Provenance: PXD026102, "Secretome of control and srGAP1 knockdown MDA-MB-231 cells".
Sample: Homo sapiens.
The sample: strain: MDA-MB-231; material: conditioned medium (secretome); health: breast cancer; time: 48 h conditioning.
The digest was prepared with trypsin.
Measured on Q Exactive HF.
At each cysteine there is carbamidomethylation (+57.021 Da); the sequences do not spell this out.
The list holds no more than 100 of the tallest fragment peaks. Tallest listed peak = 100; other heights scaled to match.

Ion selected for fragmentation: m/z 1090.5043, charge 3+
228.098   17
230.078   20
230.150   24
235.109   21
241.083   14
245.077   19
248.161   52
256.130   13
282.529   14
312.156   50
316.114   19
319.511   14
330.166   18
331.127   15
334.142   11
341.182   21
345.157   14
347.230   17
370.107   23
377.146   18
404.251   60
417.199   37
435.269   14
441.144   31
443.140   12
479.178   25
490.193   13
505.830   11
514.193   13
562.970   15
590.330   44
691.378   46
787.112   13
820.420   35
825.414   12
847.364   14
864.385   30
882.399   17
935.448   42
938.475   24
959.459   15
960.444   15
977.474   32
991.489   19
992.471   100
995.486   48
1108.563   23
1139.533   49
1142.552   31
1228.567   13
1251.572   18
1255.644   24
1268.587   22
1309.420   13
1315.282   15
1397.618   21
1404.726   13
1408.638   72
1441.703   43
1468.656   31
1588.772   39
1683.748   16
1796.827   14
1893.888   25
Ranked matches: {"SGTIFDNFLITNDEAYAEEFGN[Deamidated]ETWGVTK": "firm"}
Modifications: deamidation on N22 | Elemental formula: C147H209N33O52 | Precursor mass error: +5.7 ppm | Cleavages seen: 15 of 28 | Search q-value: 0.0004 | Protein: Calreticulin (CALR, P27797) | Protein positions: 323-351 | Protein's organism: Homo sapiens
Assignments: b3-H2O 228.098, int. DN 230.078, y2-H2O 230.150, int. AY 235.109, int. DE 245.077, y2 248.161, int. DEA 316.114, int. TND 331.127, int. EFG 334.142, b4-H2O 341.182, int. TWG 345.157, y3 347.230, int. FDN 377.146, y4 404.251, int. DEAY 479.178, y5 590.330, y6 691.378, y7 820.420, b8-H2O 864.385, b8 882.399, y8 935.448, b9-H2O 977.474, y9 992.471, b9 995.486, b10 1108.563, y10 1139.533, y11 1268.587, y12 1397.618, y13 1468.656